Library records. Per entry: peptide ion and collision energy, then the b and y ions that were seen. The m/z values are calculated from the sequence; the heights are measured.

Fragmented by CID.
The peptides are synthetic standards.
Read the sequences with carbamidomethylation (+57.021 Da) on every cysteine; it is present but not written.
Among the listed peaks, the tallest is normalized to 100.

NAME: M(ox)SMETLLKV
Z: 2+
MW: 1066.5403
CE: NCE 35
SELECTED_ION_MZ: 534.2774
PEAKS
235.075|16.0 [b2+]
236.678|0.1 [y4++]
246.181|49.3 [y2+]
287.202|0.5 [y5++]
359.265|17.3 [y3+]
366.115|11.8 [b3+]
417.244|4.2 [y7++]
460.760|1.4 [y8++]
472.349|9.2 [y4+]
475.738|70.5 [b8++]
495.158|9.4 [b4+]
573.397|15.2 [y5+]
596.205|4.0 [b5+]
702.440|23.9 [y6+]
709.290|17.6 [b6+]
822.374|100.0 [b7+]
833.480|22.0 [y7+]
920.512|6.5 [y8+]
950.469|9.4 [b8+]
$$$$

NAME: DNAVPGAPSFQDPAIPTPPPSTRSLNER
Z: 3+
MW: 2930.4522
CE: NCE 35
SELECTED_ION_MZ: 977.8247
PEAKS
301.114|2.8 [b3+]
304.162|0.1 [y2+]
400.183|4.6 [b4+]
418.204|0.1 [y3+]
438.238|0.2 [y7++]
530.281|0.1 [y9++]
531.289|0.1 [y4+]
554.257|0.1 [b6+]
618.321|0.2 [y5+]
625.294|0.8 [b7+]
627.333|1.2 [y11++]
677.857|0.1 [y12++]
722.347|0.1 [b8+]
726.384|6.3 [y13++]
809.379|0.1 [b9+]
818.444|0.1 [y15++]
866.971|2.6 [y16++]
875.469|0.1 [y7+]
924.484|0.4 [y17++]
962.501|0.1 [y8+]
1154.090|9.5 [y21++]
1157.577|0.2 [b23++]
1189.609|0.3 [y22++]
1199.533|0.5 [b12+]
1218.119|1.1 [y23++]
1253.660|0.1 [y11+]
1257.635|0.6 [b25++]
1266.646|100.0 [y24++]
1296.585|0.1 [b13+]
1314.656|0.2 [b26++]
1316.180|0.7 [y25++]
1351.698|0.3 [y26++]
1354.707|0.1 [y12+]
1367.623|0.1 [b14+]
1408.720|0.1 [y27++]
1480.707|1.5 [b15+]
1678.807|0.4 [b17+]
1732.934|1.0 [y16+]
1847.961|0.1 [y17+]
$$$$

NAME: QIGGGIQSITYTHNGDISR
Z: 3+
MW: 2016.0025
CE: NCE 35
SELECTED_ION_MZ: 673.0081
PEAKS
242.150|3.0 [b2+]
262.151|3.1 [y2+]
274.145|0.5 [y5++]
299.171|0.6 [b3+]
331.167|0.4 [y6++]
356.193|2.1 [b4+]
375.235|15.8 [y3+]
399.696|6.4 [y7++]
413.214|3.1 [b5+]
450.220|9.7 [y8++]
490.262|3.8 [y4+]
526.298|3.1 [b6+]
531.752|14.8 [y9++]
547.283|7.6 [y5+]
582.276|36.0 [y10++]
638.818|9.0 [y11++]
654.357|17.7 [b7+]
661.326|100.0 [y6+]
682.334|33.8 [y12++]
735.870|1.8 [b14++]
741.389|1.8 [b8+]
746.363|77.2 [y13++]
764.381|1.0 [b15++]
798.385|12.1 [y7+]
802.905|17.6 [y14++]
821.895|2.4 [b16++]
831.416|16.5 [y15++]
854.473|3.0 [b9+]
859.926|7.1 [y16++]
888.437|95.4 [y17++]
899.433|10.0 [y8+]
921.953|1.6 [b18++]
955.521|0.7 [b10+]
1062.496|4.2 [y9+]
1118.584|1.0 [b11+]
1163.544|5.5 [y10+]
1219.632|0.4 [b12+]
1276.628|0.5 [y11+]
$$$$